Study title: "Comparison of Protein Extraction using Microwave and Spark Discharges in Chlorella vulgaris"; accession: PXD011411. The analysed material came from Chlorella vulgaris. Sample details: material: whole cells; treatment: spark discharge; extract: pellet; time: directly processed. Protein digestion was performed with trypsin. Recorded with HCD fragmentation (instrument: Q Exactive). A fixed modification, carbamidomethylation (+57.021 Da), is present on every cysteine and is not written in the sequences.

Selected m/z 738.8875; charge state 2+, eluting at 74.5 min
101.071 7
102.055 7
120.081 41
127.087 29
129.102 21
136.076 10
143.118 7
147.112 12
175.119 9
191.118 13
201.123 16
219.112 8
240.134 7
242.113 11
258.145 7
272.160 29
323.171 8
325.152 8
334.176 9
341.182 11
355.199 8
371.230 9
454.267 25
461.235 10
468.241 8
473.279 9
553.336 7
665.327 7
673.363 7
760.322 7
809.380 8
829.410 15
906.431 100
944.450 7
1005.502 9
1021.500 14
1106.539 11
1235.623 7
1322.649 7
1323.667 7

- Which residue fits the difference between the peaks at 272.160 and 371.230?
  A residue mass of 99.068, that of valine (V), matches the observed gap of 99.070.

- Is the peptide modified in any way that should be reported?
  No modifications to list.

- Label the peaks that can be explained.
  147.112 y1 +K, 461.235 y4 +GQE, 665.327 y6 +GF, 809.380 y8 +GS, 906.431 y9 +P, 1005.502 y10 +V, 1106.539 y11 +T, 272.160 b3 +TGI, 371.230 b4 +V, 129.102 y1-H2O, 258.145 y2-H2O, 454.267 b5-H2O, 553.336 b6-H2O, 201.123 int. VT, 242.113 int. PGS, 341.182 int. VPGS, 355.199 int. TVPG, 101.071 imm(Q), 102.055 imm(E), 120.081 imm(F)

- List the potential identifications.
  TGIVTVPGSGFGQEK (confidence 0.99)